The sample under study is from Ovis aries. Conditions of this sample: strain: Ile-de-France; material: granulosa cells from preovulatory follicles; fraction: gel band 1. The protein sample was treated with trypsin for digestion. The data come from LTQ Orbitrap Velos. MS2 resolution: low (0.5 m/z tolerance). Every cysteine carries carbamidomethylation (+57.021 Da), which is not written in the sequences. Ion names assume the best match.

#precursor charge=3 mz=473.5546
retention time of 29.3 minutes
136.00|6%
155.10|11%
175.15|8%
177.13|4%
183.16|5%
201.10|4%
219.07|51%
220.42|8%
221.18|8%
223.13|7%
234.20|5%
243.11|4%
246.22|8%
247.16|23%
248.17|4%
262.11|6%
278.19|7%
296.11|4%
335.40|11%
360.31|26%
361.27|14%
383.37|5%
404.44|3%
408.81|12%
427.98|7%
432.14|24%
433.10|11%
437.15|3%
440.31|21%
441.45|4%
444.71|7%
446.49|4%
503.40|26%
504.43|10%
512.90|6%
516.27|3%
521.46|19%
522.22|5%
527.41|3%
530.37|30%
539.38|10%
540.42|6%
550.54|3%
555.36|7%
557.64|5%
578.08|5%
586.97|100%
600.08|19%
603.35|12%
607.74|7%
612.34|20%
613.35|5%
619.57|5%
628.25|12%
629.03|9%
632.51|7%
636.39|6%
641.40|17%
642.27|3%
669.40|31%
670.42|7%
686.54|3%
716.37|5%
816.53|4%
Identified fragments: 175.15 [y1 +R] | 246.22 [y2 +A] | 383.37 [y3 +H] | 440.31 [y4 +G] | 555.36 [y5 +D] | 612.34 [y6 +G] | 669.40 [y7 +G] | 335.40 [y7^2] | 816.53 [y8 +F] | 408.81 [y8^2] | 530.37 [y10^2 +EN] | 586.97 [y11^2 +L] | 636.39 [y12^2 +V] | 247.16 [b2 +M(+15.99)V] | 360.31 [b3 +L] | 603.35 [b5 +EN] | 521.46 [y10-H2O^2] | 219.07 [a2] | 441.45 [y4 13C] | 613.35 [y6 13C] | 670.42 [y7 13C]
Best hit: M(+15.99)VLENFGGDGHAR (secure)
Modifications: oxidation on M1 | Chemical formula: C59H91N19O20S | Theoretical neutral mass: 1417.6408 Da | Mass error: +0.8 ppm | Intensity explained: 56% | Precursor neutral mass: 1417.642 Da